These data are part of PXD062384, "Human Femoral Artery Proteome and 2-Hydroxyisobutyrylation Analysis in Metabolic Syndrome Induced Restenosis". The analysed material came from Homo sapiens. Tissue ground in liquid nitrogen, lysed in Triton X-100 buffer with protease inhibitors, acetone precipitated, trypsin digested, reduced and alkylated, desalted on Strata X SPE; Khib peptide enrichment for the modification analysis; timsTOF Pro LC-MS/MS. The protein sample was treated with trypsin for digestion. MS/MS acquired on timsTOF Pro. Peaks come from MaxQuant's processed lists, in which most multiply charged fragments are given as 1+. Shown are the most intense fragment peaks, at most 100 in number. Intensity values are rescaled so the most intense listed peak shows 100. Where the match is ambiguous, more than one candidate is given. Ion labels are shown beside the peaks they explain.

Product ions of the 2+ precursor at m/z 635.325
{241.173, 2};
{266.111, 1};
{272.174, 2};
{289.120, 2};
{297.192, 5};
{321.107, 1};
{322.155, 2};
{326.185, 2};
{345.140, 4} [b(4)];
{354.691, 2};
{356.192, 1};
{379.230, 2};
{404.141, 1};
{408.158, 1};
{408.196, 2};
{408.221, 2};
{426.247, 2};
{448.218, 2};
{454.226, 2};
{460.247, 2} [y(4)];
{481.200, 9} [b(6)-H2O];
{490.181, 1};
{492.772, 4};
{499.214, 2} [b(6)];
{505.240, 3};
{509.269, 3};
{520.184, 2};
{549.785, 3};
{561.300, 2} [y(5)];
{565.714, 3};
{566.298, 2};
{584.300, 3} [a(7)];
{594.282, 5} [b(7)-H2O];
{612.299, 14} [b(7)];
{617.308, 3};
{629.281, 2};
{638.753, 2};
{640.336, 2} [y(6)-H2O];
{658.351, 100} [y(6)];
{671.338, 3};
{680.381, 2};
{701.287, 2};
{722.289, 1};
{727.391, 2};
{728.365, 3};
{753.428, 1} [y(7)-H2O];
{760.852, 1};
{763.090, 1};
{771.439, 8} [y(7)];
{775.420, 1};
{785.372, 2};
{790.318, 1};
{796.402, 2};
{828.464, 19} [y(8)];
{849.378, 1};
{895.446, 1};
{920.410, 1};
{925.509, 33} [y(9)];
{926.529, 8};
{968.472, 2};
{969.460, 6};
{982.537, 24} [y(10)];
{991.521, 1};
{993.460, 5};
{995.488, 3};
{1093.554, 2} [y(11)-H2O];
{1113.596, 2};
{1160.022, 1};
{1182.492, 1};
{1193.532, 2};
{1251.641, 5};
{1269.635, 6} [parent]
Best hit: SAEGPGLPTGVER
Match confidence: near certain, 99%
Theoretical neutral mass: 1268.6361 Da
Matched intensity: 66%
Source protein: Supervillin (SVIL, O95425)
Protein positions: 620-632
Observed mass: 1268.635 Da
Order not fixed by the main ion series: S1-E3, G10-R13